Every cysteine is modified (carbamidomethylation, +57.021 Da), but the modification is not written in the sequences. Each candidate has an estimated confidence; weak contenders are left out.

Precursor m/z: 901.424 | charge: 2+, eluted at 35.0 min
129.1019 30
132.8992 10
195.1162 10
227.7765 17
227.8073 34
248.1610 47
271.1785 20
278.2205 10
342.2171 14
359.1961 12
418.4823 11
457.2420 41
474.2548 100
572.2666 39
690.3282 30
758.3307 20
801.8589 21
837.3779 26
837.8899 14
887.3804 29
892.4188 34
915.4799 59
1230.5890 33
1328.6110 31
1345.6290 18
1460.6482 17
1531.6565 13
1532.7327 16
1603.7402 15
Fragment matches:
* 248.1610 = y(2)
* 474.2548 = y(4)
* 690.3282 = y(6)
* 915.4799 = y(8)
* 1230.5890 = y(11)
* 1345.6290 = y(12)
* 1460.6482 = y(13)
* 1531.6565 = y(14)
* 801.8589 = y(15)++
* 837.3779 = y(16)++
* 271.1785 = b(3)
* 342.2171 = b(4)
* 457.2420 = b(5)
* 572.2666 = b(6)
* 758.3307 = b(8)
* 887.3804 = b(9)
* 1328.6110 = b(13)
* 129.1019 = y(1)-H2O
* 359.1961 = y(3)-H2O
* 892.4188 = precursor-H2O++
Assignment: KAAADDGEEPKSEPETK, 99%
Mods: none; Formula: C74H120N20O32; Calculated mass: 1800.8378 Da; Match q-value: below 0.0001

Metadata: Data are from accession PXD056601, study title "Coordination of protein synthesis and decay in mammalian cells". Source species: Mus musculus. Enzyme: trypsin. Instrument used: Orbitrap Exploris 480. Fragmentation used: HCD.